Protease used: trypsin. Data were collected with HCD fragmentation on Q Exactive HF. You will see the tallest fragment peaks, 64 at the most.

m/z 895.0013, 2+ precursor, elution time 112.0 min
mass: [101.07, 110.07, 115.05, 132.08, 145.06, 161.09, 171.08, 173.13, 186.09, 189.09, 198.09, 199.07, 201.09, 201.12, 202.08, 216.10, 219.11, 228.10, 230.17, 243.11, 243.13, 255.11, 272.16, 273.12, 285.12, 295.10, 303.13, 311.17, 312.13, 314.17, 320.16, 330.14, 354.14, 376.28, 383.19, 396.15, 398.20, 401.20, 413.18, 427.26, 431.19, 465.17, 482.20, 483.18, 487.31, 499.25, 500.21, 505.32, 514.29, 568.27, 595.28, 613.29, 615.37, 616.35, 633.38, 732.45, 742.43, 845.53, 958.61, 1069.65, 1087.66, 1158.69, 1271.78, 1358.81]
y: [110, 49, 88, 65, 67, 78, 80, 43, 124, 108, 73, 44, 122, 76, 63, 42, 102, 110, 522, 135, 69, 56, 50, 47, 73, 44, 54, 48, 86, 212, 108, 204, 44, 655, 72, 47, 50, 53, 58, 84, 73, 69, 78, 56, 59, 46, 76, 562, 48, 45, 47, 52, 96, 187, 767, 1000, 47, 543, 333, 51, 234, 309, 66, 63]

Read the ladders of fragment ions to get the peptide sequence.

In neutral form, the 2+ precursor at m/z 895.0013 has a mass of 1787.988 Da.

Stepping through the y ions from the C-terminus, beginning from water plus a proton (19.018):
y1 376.28: +357.26 = K(+229.16)
y2 505.32: +129.04 = E
y3 633.38: +128.06 = Q
y4 732.45: +99.07 = V
y5 845.53: +113.08 = L/I
y6 958.61: +113.08 = L/I
y7 1087.66: +129.05 = E
y8 1158.69: +71.03 = A
y9 1271.78: +113.09 = L/I
y10 1358.81: +87.03 = S
The gap from the last y ion to the whole peptide (MH+) is 430.19, which corresponds to a gap, left open

With a proton (1.007) as the starting point, the b ladder from the N-terminus reads:
b2 189.09: +188.08 = a gap that may be S + T (this step gives no order)
b? 303.13: +114.04 = a mass that would fit N, or G + G
b? 431.19: +128.06 = Q

Result: <gap 188.08><gap 114.04>QSLAELLVQEK[TMT6plex], incomplete where a mass is shown. Leu and Ile weigh the same, so both are written L.

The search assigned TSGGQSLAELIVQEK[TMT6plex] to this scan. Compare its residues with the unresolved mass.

188.08 Da is TS, whose residues add up to 188.080.
114.04 Da is GG, whose residues add up to 114.043.
Whole peptide: calculated 1787.983 Da, measured 1787.988.

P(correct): 99%
Peak assignments:
732.45 y(4)
633.38 y(3)
376.28 y(1)
505.32 y(2)
845.53 y(5)
230.17 tag ion
958.61 y(6)
1158.69 y(8)
1087.66 y(7)
314.17 int. LAE
330.14 int. SGGQ
616.35 y(3)-NH3
243.11 int. GGQ
186.09 int. GQ
201.09 int. AE
228.10 b(3)-H2O
101.07 Q immonium
189.09 b(2)
615.37 y(3)-H2O
115.05 int. GG
427.26 int. LAEL
171.08 b(2)-H2O
161.09 a(2)
201.12 int. SL
500.21 b(6)-H2O
431.19 b(5)
285.12 b(4)-H2O
198.09 int. QS-H2O
243.13 int. EL
145.06 int. SG
1271.78 y(9)
1358.81 y(10)
202.08 int. SGG
487.31 y(2)-H2O
413.18 b(5)-H2O
255.11 int. GQS-H2O
303.13 b(4)
401.20 int. SLAE
613.29 b(7)-H2O
1069.65 y(7)-H2O
272.16 int. SLA
273.12 int. GQS
173.13 int. SL-CO
216.10 int. QS